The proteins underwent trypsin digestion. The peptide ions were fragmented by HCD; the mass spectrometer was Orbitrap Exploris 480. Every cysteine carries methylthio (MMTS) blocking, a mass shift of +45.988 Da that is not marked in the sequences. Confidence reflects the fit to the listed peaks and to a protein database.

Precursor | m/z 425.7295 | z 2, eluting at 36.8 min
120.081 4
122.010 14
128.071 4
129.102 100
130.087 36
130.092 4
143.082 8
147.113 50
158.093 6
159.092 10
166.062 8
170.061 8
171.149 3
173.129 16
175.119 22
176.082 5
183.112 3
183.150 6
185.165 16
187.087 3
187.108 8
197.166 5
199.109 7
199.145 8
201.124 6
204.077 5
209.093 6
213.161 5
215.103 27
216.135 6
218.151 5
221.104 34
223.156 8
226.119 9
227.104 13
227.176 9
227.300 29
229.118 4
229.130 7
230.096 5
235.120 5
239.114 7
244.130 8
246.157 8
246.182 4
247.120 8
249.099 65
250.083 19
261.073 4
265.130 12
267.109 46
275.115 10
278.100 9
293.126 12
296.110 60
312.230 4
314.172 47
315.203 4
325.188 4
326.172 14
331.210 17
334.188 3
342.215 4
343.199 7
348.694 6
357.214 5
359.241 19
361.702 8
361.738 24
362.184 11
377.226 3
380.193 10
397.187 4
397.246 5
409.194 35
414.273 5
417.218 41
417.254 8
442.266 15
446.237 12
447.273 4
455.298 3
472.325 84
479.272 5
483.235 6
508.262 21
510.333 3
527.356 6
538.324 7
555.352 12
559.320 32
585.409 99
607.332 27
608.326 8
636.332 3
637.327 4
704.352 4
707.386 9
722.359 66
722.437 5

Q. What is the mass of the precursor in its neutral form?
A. The m/z less the proton mass (1.00728), all multiplied by 2, is 849.444 Da.

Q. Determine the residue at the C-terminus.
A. Residue: lysine (K).

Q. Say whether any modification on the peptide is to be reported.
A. No, none.

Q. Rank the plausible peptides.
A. KDVVLCK
Est. probability: 0.99

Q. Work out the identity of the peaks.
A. 147.113 is y1, 296.110 is y2, 409.194 is y3, 508.262 is y4, 607.332 is y5, 722.359 is y6, 244.130 is b2, 343.199 is b3, 442.266 is b4, 555.352 is b5, 704.352 is b6, 129.102 is y1-H2O, 130.087 is y1-NH3, 278.100 is y2-H2O, 226.119 is b2-H2O, 227.104 is b2-NH3, 325.188 is b3-H2O, 326.172 is b3-NH3, 538.324 is b5-NH3, 216.135 is a2, 315.203 is a3, 414.273 is a4, 527.356 is a5, 417.218 is parent-NH3 2+, 312.230 is internal VVL, 314.172 is internal DVV

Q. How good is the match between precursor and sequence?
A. Error in ppm: -0.9 (calculated m/z 425.7299).

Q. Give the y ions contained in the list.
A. y1, y2, y3, y4, y5 and y6.

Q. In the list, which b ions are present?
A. b2, b3, b4, b5 and b6.